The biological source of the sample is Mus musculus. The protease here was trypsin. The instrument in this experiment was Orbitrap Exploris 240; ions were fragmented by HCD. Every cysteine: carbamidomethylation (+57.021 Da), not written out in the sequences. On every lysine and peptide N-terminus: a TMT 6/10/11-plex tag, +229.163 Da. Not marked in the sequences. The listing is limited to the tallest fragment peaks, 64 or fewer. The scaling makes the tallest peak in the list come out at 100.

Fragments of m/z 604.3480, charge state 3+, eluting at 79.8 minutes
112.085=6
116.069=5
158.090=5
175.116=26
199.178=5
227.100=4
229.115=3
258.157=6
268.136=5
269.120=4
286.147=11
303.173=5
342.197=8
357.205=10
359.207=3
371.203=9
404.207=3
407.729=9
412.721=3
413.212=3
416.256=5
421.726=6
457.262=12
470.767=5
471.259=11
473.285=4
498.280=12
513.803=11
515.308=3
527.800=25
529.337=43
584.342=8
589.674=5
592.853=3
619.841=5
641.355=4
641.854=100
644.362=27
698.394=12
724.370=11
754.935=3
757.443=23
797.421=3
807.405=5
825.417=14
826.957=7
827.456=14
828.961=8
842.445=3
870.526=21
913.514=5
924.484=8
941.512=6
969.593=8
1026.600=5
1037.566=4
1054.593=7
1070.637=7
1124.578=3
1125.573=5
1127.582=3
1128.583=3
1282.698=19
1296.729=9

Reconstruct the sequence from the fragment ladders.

Charge 3+ and m/z 604.3480 put the neutral mass of the precursor at 1810.022 Da.

The y-ion series, read from the C-terminus, with a start of 19.018 (water plus a proton):
y1 175.116: +156.098 = R
y2 303.173: +128.057 = Q
y3 416.256: +113.083 = L/I
y4 529.337: +113.081 = L/I
y5 644.362: +115.025 = D
y6 757.443: +113.081 = L/I
y7 870.526: +113.083 = L/I
y8 969.593: +99.067 = V
y9 1070.637: +101.044 = T
y11 1296.729: +226.092 = a gap that fits E + P (order open)
Delta (MH+ - last y): 514.30 = a gap that fits E + R, or V + W, after taking off the terminal +229.16 (order open)

b series read N-terminus first; origin at a proton (1.007):
b1 359.207: +358.200 = E with the terminal +229.16
b2 515.308: +156.101 = R
b? 842.445: +327.137 = a gap, not read here
b? 941.512: +99.067 = V
b? 1054.593: +113.081 = L/I
b? 1282.698: +228.105 = a gap that fits D + L/I, or E + V, or M + P, or N + N (order open)

These singly charged ions give only part of the sequence: ER[226.092 Da]TVLLDLLQR. Read L as L or I.

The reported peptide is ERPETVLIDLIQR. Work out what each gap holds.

- PE: calculated 226.095, observed 226.092
Total: 1810.052 Da calculated, 1810.022 Da from the precursor.

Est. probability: 99%
Labelled peaks: imm R-NH3 112.09, y1-NH3+ 158.09, y1+ 175.12, int. PE 227.10, int. ID 229.12, b2++ 258.16, y2-NH3+ 286.15, y2+ 303.17, int. LID 342.20, b1+ 359.21, b4++ 371.20, b5-H2O++ 412.72, b5-NH3++ 413.21, y3+ 416.26, b5++ 421.73, b6++ 471.26, b2-NH3+ 498.28, b2+ 515.31, b7++ 527.80, y4+ 529.34, b8++ 584.34, b9++ 641.85, y5+ 644.36, b10++ 698.39, b4-NH3+ 724.37, b11++ 754.94, y6+ 757.44, b5-NH3+ 825.42, b5+ 842.45, y7+ 870.53, a6+ 913.51, b6-NH3+ 924.48, b6+ 941.51, y8+ 969.59, a7+ 1026.60, b7-NH3+ 1037.57, b7+ 1054.59, y9+ 1070.64, b9+ 1282.70, y11+ 1296.73